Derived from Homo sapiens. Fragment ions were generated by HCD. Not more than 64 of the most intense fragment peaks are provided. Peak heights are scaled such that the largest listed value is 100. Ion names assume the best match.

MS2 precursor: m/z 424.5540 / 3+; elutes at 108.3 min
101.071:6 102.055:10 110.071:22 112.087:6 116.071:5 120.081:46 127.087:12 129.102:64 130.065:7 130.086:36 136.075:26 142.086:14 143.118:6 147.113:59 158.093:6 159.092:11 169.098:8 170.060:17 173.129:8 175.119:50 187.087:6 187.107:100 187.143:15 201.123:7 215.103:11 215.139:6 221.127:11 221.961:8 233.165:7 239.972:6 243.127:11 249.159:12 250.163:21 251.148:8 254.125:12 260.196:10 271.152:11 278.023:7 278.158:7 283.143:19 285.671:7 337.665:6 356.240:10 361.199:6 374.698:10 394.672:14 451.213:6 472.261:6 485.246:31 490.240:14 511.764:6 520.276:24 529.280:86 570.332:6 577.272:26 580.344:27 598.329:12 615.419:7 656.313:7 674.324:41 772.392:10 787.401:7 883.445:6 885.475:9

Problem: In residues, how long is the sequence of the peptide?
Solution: Number of residues: 10.

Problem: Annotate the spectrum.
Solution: 102.055 (immonium E), 112.087 (immonium R-NH3), 158.093 (y1-NH3), 159.092 (immonium W), 175.119 (y1), 187.107 (a2), 215.103 (b2), 243.127 (b4++), 271.152 (internal-NR), 337.665 (y5++), 472.261 (y7++), 485.246 (b4), 490.240 (y3), 520.276 (y8-H2O++), 529.280 (y8++), 570.332 (a5), 577.272 (y4), 598.329 (b5), 656.313 (y5-H2O), 674.324 (y5), 787.401 (y6)

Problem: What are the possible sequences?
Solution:
* DVNRLPSWER	very high, 99%

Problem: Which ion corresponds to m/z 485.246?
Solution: The annotation at m/z 485.246 is b4, which stands for the first 4 residues (DVNR), charge 1+.

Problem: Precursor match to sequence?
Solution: The m/z should be 424.5546 in theory, so the error is -1.3 ppm.